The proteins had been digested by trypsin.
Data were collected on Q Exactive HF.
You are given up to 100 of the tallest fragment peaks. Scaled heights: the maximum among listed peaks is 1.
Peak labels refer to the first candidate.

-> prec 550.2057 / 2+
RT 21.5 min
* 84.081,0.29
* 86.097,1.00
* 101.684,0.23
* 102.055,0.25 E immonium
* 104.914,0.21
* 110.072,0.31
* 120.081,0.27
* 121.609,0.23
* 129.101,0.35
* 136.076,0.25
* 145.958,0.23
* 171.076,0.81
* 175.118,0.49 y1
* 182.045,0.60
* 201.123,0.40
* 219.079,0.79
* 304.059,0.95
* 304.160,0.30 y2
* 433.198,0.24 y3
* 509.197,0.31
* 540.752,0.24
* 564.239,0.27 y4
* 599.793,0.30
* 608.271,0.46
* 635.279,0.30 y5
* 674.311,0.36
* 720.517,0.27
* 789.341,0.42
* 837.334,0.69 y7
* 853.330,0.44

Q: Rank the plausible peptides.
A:
* DM(+15.99)DSAMEER (prob. 0.99)